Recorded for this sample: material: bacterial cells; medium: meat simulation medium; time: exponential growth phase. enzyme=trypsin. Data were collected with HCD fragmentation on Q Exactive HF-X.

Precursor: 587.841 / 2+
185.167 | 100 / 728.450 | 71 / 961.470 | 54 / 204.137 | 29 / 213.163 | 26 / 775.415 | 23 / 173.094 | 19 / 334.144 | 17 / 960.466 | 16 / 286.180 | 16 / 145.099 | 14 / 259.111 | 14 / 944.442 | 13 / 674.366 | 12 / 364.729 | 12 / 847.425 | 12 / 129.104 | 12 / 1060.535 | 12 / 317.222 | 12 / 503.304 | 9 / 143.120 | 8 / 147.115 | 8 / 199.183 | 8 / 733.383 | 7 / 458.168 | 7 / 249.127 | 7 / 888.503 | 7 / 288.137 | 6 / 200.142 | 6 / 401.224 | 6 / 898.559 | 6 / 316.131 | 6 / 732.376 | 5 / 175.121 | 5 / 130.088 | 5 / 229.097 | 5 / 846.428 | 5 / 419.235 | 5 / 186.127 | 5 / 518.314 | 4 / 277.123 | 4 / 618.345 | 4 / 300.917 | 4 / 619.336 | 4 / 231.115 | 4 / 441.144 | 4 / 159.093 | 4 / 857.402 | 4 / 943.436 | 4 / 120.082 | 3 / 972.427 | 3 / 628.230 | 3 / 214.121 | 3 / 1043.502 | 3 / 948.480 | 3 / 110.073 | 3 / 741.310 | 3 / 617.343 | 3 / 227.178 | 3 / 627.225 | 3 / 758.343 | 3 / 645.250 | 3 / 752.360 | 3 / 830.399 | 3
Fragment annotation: 120.082 imm F | 175.121 y(1) | 249.127 a(2) | 259.111 b(2)-H2O | 277.123 b(2) | 316.131 b(3)-H2O | 334.144 b(3) | 364.729 y(6) 2+ | 518.314 y(4) | 728.450 y(6) | 898.559 y(8)
Candidate: EFGIPITNKR
Probability correct: 0.95
Modifications: none | Molecular formula: C53H87N15O15 | Monoisotopic mass: 1173.6506 Da | Share of listed intensity explained: 22% | Cleavages seen: 5 of 9 | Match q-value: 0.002 | Precursor neutral mass: 1173.667 Da | Residues the ladder does not order: E1-F2, P5-I6, T7-K9